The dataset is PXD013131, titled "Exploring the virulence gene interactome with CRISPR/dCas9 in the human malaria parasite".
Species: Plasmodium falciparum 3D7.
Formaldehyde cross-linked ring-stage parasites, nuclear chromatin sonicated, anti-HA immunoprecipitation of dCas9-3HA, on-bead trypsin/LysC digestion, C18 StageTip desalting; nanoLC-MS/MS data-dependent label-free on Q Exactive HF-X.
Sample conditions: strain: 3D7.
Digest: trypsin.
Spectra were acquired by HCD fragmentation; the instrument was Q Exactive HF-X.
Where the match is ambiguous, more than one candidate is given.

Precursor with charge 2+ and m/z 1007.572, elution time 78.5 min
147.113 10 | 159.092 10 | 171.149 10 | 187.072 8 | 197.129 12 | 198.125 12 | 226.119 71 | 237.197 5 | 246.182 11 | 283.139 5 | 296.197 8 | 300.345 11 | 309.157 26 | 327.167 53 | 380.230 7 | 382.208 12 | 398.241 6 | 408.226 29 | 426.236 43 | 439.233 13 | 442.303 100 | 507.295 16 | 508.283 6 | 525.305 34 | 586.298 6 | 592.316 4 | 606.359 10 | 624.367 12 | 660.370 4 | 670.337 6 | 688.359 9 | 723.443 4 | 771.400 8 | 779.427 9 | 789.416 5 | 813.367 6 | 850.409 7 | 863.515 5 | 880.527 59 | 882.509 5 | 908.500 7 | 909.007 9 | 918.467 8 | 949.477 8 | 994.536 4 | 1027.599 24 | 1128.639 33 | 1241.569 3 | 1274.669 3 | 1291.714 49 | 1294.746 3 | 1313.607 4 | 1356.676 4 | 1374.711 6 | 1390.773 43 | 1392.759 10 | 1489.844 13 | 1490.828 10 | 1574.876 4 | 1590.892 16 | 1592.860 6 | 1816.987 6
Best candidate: VVPQTVVYTFPNNIPVVK
Chance of being right: 99%
Mods: none | Monoisotopic mass: 2013.1299 Da | Backbone bonds with an ion: 12 of 17 | Protein match: Uncharacterized protein (PF3D7_1312500, C0H5B0) | Residues: 24-41 | Species: Plasmodium falciparum | Stretches of unproven order: P11-I14, P15-V16
Interpreted peaks:
  442.303 y4
  226.119 internal PQ
  880.527 y8
  327.167 internal PQT
  1291.714 y11
  1390.773 y12
  426.236 internal VPQT
  525.305 b5
  1128.639 y10
  309.157 internal PQT-H2O
  1027.599 y9
  507.295 b5-H2O
  1590.892 y14
  1489.844 y13
  439.233 internal PNNI
  198.125 internal PQ-CO
  624.367 b6
  197.129 internal VP
  246.182 y2
  147.113 y1
  171.149 a2
  606.359 b6-H2O
  909.007 y16^2+i
  296.197 b3
  908.500 y16^2
  508.283 b5-NH3
  723.443 b7
  1274.669 y11-NH3